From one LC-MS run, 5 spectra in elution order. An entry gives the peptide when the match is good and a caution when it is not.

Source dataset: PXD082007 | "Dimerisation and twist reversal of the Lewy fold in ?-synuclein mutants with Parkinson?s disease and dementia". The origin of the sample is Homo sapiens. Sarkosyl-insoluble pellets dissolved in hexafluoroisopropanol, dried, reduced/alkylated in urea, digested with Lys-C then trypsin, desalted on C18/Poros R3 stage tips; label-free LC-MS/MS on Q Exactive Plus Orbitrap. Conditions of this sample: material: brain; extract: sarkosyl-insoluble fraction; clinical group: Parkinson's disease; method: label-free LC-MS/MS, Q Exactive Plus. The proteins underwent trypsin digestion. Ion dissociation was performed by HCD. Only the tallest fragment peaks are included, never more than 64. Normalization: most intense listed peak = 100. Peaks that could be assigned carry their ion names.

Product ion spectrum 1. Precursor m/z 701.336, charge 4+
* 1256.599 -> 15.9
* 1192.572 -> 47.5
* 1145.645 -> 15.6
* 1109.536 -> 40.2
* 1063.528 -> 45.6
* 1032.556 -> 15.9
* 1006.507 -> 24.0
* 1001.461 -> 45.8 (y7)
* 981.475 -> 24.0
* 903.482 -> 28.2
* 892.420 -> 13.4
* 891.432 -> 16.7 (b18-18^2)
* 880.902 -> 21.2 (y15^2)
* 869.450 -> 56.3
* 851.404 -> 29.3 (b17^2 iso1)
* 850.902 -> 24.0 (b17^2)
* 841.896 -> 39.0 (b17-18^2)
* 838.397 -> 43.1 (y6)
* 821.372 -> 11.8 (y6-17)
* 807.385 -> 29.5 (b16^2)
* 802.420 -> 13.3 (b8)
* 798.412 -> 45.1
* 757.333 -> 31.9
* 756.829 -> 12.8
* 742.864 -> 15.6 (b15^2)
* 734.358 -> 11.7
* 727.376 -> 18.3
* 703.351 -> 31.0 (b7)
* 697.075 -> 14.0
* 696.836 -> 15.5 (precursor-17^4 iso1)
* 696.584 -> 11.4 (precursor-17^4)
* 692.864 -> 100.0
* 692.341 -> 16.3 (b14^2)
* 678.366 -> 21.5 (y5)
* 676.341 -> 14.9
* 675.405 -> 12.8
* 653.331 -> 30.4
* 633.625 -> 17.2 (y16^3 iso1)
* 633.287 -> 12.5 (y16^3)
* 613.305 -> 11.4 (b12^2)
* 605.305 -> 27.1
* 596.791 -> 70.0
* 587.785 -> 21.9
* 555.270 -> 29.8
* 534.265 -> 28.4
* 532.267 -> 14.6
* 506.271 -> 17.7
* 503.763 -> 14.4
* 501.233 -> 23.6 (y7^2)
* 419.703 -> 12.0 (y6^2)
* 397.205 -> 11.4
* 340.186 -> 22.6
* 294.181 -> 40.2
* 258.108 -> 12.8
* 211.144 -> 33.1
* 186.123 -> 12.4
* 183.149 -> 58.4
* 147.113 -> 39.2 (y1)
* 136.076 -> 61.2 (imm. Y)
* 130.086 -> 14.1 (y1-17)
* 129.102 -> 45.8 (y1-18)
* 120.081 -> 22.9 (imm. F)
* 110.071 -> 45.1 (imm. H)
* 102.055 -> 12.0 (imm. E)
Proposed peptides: {"GFRGGLDVTHGQTGTESVYC[+57.0215]NFRNK selected as M+2": "99%"}
Theoretical neutral mass: 2799.3147 Da
Observed mass: 2801.315 Da (M+2 peak)

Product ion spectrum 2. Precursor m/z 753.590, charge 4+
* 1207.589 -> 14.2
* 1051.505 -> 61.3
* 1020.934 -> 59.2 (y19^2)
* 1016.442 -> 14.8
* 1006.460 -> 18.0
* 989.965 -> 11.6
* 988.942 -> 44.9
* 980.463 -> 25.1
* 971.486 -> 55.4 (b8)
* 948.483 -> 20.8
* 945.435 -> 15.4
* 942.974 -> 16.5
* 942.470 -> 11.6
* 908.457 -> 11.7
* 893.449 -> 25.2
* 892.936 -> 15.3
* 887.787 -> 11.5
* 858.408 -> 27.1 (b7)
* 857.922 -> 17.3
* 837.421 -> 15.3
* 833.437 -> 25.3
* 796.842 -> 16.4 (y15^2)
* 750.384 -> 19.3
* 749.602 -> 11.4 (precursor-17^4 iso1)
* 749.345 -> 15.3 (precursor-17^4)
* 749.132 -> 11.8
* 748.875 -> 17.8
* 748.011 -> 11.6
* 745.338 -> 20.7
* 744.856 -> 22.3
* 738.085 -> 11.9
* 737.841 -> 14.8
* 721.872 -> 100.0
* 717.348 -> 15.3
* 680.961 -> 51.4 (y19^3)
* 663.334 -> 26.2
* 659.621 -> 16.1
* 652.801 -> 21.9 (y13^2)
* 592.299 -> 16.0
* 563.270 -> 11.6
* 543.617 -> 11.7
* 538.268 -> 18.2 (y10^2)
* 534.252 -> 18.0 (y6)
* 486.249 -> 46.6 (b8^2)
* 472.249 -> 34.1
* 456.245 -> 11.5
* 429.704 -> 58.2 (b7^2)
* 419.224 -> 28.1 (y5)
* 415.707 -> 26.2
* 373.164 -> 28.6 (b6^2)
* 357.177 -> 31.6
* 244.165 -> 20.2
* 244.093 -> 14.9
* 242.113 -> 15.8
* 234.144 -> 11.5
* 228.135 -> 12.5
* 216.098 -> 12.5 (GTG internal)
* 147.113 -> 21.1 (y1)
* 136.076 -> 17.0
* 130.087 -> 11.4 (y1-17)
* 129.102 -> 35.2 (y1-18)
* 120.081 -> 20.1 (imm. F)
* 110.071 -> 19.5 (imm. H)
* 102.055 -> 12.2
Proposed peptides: {"GSC[+57.0215]FHRIIP[+15.9949]GFMC[+57.0215]QGGDFTRHN[+0.9840]GTGGK": "70%", "GSC[+57.0215]FHRIIPGFM[+15.9949]C[+57.0215]QGGDFTRHN[+0.9840]GTGGK": "20%"}
Observed mass: 3010.331 Da

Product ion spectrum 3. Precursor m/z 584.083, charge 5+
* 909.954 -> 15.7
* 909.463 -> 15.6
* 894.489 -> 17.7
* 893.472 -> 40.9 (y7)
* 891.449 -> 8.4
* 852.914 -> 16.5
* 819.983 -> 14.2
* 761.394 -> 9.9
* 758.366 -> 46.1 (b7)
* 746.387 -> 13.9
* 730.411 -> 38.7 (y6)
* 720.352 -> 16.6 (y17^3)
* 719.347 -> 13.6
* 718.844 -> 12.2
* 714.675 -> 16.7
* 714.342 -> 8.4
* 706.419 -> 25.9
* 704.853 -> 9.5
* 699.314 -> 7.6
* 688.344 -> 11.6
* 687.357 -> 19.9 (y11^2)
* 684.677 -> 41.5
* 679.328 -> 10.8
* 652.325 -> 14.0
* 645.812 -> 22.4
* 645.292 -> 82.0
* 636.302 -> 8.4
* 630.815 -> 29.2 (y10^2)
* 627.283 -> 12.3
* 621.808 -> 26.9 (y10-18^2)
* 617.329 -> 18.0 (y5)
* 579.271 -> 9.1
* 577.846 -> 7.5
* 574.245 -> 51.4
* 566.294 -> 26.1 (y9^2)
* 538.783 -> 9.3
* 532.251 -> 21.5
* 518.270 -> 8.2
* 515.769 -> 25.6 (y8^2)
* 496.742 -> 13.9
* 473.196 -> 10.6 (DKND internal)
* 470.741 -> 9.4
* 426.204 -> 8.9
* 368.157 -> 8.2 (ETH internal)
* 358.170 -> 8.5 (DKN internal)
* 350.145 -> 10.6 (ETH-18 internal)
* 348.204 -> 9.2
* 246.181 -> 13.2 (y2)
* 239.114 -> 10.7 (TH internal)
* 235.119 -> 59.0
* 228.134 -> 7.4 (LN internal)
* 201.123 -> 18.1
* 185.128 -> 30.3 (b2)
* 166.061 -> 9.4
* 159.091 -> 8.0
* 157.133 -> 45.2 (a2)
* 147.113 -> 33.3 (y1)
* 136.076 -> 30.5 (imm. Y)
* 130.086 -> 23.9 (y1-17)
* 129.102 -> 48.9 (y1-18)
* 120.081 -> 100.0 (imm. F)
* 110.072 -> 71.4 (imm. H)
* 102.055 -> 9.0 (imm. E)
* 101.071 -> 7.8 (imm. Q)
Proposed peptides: {"LATDKNDP[+15.9949]HLC[+57.0215]DFIETHYLNEQVK": "25%"}
Observed mass: 2915.379 Da

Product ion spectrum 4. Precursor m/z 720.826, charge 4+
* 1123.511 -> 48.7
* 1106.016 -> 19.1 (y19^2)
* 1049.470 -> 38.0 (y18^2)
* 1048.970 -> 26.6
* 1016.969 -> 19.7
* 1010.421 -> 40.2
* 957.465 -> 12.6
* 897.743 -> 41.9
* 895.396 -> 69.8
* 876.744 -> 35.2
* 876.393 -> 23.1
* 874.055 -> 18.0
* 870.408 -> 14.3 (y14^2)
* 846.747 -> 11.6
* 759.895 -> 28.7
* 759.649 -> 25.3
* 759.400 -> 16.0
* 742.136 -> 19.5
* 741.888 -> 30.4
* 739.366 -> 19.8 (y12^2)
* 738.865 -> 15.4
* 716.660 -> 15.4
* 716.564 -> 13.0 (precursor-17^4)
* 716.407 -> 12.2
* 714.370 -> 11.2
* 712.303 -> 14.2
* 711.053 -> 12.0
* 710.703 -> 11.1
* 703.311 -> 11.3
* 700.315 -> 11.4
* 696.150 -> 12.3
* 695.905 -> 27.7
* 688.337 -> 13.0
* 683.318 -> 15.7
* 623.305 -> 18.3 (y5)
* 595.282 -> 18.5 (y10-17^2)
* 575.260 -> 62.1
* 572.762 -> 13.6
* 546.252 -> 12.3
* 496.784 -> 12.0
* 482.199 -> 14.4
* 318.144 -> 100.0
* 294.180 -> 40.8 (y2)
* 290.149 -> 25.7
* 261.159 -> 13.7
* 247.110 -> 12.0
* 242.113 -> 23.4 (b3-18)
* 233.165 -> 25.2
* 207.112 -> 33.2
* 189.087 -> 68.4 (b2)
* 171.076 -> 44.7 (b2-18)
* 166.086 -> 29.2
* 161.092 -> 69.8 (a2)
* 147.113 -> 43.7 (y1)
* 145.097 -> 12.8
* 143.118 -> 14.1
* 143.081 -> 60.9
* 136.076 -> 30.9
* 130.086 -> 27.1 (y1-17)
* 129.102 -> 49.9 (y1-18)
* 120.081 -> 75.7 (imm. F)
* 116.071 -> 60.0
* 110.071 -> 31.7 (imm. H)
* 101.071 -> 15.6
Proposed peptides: {"STAGDTHLGGEDFDN[+0.9840]RM[+15.9949]VSHLAEEFK": "65%", "STAGDTHLGGEDFDNRM[+15.9949]VSHLAEEFK selected as M+1": "5%", "STAGDTHLGGEDFDNR[+0.9840]M[+15.9949]VSHLAEEFK": "5%"}
Observed mass: 2879.275 Da

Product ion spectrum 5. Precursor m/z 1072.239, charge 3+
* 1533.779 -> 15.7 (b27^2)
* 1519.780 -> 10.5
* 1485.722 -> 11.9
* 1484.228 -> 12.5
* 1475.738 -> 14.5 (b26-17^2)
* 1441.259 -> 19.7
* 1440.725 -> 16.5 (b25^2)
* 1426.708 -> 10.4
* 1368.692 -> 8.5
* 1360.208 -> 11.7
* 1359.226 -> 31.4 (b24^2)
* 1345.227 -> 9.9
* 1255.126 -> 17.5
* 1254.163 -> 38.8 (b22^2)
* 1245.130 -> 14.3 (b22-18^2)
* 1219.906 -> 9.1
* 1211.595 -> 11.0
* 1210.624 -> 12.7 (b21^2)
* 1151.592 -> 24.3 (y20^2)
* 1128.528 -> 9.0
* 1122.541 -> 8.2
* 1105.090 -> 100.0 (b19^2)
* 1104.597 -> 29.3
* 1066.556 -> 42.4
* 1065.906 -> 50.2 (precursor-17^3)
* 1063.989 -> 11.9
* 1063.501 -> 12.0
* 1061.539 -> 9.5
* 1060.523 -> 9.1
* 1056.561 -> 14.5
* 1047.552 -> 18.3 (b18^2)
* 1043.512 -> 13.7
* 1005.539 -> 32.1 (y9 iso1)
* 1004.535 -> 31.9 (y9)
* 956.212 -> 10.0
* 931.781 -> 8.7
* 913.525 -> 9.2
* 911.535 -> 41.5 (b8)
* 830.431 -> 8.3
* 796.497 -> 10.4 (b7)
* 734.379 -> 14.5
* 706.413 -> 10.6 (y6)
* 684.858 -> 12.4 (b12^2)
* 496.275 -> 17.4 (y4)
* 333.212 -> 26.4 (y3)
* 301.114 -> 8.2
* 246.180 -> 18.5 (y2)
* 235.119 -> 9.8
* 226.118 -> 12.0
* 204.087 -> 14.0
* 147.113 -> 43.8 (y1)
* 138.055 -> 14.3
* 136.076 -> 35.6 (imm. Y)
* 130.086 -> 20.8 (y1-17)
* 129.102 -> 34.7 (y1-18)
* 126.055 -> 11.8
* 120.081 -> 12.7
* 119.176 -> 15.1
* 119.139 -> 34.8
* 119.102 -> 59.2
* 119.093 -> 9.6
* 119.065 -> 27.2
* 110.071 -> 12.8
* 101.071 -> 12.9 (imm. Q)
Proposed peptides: {"LIRSNLVDNTNQVEVLQ[+0.9840]RDPNSPLYSVK selected as M+2": "50%", "LIRSNLVDNTN[+0.9840]QVEVLQRDPNSPLYSVK selected as M+2": "15%", "LIRSNLVDNTNQVEVLQRDPN[+0.9840]SPLYSVK selected as M+2": "10%", "LIRSNLVDN[+0.9840]TNQVEVLQRDPNSPLYSVK selected as M+2": "5%"}
Observed mass: 3213.695 Da (M+2 peak)